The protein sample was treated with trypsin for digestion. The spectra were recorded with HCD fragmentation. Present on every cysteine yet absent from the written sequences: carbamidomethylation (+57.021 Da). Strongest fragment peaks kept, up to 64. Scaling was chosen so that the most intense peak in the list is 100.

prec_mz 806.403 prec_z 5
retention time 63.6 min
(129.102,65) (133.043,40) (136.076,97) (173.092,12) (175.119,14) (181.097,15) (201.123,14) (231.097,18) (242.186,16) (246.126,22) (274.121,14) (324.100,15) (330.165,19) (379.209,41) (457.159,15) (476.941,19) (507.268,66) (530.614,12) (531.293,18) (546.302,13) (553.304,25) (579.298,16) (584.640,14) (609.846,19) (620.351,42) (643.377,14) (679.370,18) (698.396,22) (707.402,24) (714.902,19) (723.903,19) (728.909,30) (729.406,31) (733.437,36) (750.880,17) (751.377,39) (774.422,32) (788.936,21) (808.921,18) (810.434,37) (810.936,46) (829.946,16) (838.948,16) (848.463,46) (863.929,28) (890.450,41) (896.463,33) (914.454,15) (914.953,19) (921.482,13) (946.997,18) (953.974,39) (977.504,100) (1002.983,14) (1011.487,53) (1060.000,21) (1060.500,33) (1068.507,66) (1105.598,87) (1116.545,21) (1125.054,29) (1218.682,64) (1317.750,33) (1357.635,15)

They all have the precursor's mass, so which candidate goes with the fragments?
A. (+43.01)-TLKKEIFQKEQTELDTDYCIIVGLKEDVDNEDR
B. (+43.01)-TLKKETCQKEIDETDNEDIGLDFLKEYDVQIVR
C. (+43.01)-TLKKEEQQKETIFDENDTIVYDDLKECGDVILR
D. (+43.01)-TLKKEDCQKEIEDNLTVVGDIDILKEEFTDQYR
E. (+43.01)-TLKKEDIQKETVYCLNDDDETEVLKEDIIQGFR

(+43.01)-TLKKEDIQKETVYCLNDDDETEVLKEDIIQGFR, choice E.

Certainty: probable, 95%
Labelled peaks: 977.504 -> y8, 136.076 -> imm(Y), 1105.598 -> y9, 1068.507 -> y18²⁺, 507.268 -> y4, 1218.682 -> y10, 1011.487 -> y17²⁺, 848.463 -> y7, 810.936 -> b13²⁺+i, 620.351 -> y5, 890.450 -> b14²⁺, 379.209 -> y3, 133.043 -> imm(C(cam)), 953.974 -> y16²⁺, 810.434 -> b13²⁺, 733.437 -> y6, 896.463 -> y15²⁺, 1060.500 -> y18-NH3²⁺+i, 1317.750 -> y11, 774.422 -> y13²⁺, 729.406 -> b12²⁺+i, 728.909 -> b12²⁺, 1125.054 -> y19²⁺, 553.304 -> y9²⁺, 246.126 -> int CL-CO, 1060.000 -> y18-NH3²⁺, 1116.545 -> y19-NH3²⁺, 714.902 -> y12-H2O²⁺, 723.903 -> y12²⁺, 330.165 -> int ETV, 609.846 -> y10²⁺, 946.997 -> b15²⁺, 231.097 -> int ET, 679.370 -> b11²⁺, 242.186 -> int LK, 829.946 -> y14-H2O²⁺, 838.948 -> y14²⁺, 324.100 -> int YC, 175.119 -> y1, 201.123 -> int TV, 643.377 -> b5, 1002.983 -> y17-NH3²⁺, 274.121 -> int CL